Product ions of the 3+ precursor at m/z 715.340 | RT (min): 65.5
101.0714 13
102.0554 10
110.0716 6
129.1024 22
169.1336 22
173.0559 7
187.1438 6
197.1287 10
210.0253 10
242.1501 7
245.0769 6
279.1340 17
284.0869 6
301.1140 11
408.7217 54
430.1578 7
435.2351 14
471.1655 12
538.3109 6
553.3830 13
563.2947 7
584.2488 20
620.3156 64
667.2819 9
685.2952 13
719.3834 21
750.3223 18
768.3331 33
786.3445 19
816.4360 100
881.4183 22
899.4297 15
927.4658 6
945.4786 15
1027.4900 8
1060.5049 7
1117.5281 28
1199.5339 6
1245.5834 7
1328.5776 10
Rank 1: SMHDLTTIQGDEPVGQRPY
Probability correct: 99%
Could also be: none close
Calculated mass: 2143.0004 Da; Matched intensity: 89%; Bond coverage: 14 of 18; Protein: Receptor expression-enhancing protein 3 (REEP3, Q6NUK4); Location: 152-170; Precursor neutral mass: 2142.998 Da; Order taken from the database: S1-D4, P18-Y19
Identified fragments: 101.0714 imm. Q, 102.0554 imm. E, 110.0716 imm. H, 169.1336 PV-CO internal, 173.0559 GD internal, 197.1287 PV internal, 242.1501 IQ internal, 245.0769 DE internal, 279.1340 y2, 301.1140 QGD internal, 408.7217 y7^2, 430.1578 QGDE internal, 435.2351 y3, 471.1655 b4, 538.3109 PVGQR internal, 563.2947 y4, 584.2488 b5, 620.3156 y5, 667.2819 b6-H2O, 685.2952 b6, 719.3834 y6, 768.3331 b7-H2O, 786.3445 b7, 816.4360 y7, 881.4183 b8-H2O, 899.4297 b8, 927.4658 y8-H2O, 945.4786 y8, 1027.4900 b9, 1060.5049 y9, 1117.5281 y10, 1199.5339 b11, 1245.5834 y11, 1328.5776 b12

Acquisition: Sample: Homo sapiens. Recorded for this sample: material: prefrontal cortex, sarkosyl-insoluble filament extract; clinical group: FTLD-TDP type C; extract: sarkosyl-insoluble, chymotrypsin digest; fraction: 3. The peptides result from digestion with chymotrypsin. Fragmentation was carried out by HCD, with Q Exactive Plus as the instrument.